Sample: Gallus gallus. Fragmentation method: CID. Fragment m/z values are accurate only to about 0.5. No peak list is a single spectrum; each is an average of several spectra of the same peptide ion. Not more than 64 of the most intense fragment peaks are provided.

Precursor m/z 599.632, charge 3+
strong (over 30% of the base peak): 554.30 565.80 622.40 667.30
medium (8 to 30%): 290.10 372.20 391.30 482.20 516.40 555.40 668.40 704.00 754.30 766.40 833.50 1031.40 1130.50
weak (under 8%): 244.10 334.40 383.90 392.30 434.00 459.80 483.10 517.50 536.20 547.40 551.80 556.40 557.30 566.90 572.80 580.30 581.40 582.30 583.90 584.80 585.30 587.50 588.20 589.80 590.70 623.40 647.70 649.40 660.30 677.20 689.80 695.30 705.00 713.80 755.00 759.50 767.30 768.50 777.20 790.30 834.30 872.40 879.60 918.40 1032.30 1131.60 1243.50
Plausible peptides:
1) NEQPTGYQLVLYTDR	0.99
PTMs: none | Chemical formula: C79H121N21O27 | Intensity explained: 74% | Species: Gallus gallus
Annotated peaks:
565.80,b10²⁺
554.30,y4
667.30,y5
622.40,b11²⁺
704.00,b12²⁺
391.30,y3
754.30,b13²⁺
516.40,b9²⁺
1031.40,b9
555.40,y4+i
1130.50,b10
290.10,y2
372.20,b3
668.40,y5+i
766.40,y6
918.40,b8
536.20,y4-H2O
1032.30,b9+i
649.40,y5-H2O
244.10,b2
392.30,y3+i
879.60,y7
459.80,b8²⁺
1131.60,b10+i
767.30,y6+i
790.30,b7